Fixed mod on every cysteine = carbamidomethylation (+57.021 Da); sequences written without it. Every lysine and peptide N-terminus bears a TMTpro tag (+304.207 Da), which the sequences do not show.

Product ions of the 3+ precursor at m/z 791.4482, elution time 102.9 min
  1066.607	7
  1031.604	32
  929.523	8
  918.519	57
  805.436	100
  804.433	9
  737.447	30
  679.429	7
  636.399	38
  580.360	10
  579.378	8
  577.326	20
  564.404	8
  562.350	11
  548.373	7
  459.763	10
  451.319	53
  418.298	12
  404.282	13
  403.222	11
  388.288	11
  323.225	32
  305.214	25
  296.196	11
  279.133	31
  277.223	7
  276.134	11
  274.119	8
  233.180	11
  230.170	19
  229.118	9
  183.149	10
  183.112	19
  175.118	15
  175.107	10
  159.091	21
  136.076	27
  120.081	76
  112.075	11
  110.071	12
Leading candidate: SNALDIIFQTDLTGQK - 99%
Species: Homo sapiens
Residues the ladder does not order: S1-A3, L4-D5, F8-Q9, T10-L12
Matched peaks:
451.32: y1
579.38: y2
636.40: y3
737.45: y4
1066.61: y7
577.33: b3
805.44: b5
918.52: b6
1031.60: b7
562.35: y2-NH3
229.12: int. LD
276.13: int. FQ
120.08: immonium F
305.21: cleaved tag

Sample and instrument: The sample was obtained from Homo sapiens. The proteins had been digested by trypsin. MS/MS on Orbitrap Exploris 480, fragmentation by HCD.